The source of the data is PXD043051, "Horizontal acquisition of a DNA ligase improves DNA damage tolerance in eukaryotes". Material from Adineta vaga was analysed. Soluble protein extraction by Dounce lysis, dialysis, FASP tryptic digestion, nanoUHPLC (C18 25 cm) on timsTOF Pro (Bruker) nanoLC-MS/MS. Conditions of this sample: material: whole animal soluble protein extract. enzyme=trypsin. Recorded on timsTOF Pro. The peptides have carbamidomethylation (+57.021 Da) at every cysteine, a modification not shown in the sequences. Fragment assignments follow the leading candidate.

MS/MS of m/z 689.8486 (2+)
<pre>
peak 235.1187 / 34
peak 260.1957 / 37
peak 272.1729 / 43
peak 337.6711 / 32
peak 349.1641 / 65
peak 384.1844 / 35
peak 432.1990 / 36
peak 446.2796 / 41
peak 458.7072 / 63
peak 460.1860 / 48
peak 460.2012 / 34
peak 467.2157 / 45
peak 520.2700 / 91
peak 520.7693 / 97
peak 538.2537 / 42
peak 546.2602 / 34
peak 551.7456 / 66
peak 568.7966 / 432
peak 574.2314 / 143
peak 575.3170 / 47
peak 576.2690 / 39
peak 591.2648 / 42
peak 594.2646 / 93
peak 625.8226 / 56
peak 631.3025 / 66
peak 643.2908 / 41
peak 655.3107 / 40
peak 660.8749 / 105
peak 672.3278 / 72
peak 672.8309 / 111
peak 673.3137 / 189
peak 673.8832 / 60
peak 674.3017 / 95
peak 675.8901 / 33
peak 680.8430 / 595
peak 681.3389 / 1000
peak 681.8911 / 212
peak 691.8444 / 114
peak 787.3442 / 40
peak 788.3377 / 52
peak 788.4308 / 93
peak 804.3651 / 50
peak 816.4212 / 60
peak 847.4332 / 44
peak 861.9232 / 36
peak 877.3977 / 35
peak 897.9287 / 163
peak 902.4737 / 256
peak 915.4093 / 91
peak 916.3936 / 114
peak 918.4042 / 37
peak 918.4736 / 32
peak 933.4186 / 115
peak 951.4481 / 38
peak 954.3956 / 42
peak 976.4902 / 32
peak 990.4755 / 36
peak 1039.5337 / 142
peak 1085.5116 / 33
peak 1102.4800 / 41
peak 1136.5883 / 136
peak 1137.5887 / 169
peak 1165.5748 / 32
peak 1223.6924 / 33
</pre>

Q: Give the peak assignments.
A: 260.1957 y2+ +LK, 446.2796 y3+ +W, 575.3170 y4+ +E, 788.4308 y6+ +VN, 902.4737 y7+ +N, 1039.5337 y8+ +H, 520.2700 y8++, 1136.5883 y9+ +P, 568.7966 y9++, 625.8226 y10++ +N, 591.2648 b5+, 933.4186 b8+ +VNE, 467.2157 b8++, 574.2314 b5-NH3+, 672.3278 b6-H2O+, 787.3442 b7-NH3+, 915.4093 b8-H2O+, 916.3936 b8-NH3+, 1102.4800 b9-NH3+, 551.7456 b9-NH3++, 680.8430 precursor-H2O++, 681.3389 precursor-NH3++, 235.1187 int PH, 349.1641 int NPH, 520.7693 y8++ 13C, 1137.5887 y9+ 13C

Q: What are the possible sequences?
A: QNPHNVNEWLK
Match confidence: 99%